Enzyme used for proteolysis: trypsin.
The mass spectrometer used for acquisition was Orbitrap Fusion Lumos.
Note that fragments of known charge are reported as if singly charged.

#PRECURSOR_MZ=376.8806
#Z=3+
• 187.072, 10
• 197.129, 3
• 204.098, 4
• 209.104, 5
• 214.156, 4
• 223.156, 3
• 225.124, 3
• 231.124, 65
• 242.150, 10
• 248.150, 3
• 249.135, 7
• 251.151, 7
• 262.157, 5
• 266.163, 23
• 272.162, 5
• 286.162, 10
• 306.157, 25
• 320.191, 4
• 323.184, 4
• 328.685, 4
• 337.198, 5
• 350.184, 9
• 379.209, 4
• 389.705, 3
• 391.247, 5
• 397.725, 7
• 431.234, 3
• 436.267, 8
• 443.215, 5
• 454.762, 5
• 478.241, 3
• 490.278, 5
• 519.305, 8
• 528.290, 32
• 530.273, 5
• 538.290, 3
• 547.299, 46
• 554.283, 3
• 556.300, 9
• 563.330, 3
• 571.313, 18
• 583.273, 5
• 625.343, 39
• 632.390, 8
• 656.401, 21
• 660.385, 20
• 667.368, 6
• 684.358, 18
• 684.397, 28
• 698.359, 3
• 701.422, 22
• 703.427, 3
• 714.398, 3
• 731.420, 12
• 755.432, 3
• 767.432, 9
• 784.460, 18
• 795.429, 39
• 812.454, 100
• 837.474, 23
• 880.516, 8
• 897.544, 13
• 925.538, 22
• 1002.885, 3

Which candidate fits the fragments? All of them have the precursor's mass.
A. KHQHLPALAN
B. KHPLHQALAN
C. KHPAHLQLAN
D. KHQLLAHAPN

C, peptide KHPAHLQLAN. Per candidate, the matched b and y ions number 4 for A, 4 for B, 7 for C and 1 for D.

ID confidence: 98%
Fragment assignments: y2-17 at 187.07, y2 at 204.10, b2-18 at 248.15, b2-17 at 249.14, b2 at 266.16, b5^2 at 286.16, int(HPA) at 306.16, int(HLQ) at 379.21, b7-18^2 at 397.73, int(HPAH) at 443.22, b8-17^2 at 454.76, b9-17^2 at 490.28, int(PAHLQ) at 547.30, b5-17 at 554.28, b5 at 571.31, a6 at 656.40, int(PAHLQL) at 660.39, b6-17 at 667.37, b6 at 684.40, a7 at 784.46, b7-17 at 795.43, b7 at 812.45, a8 at 897.54, b8 at 925.54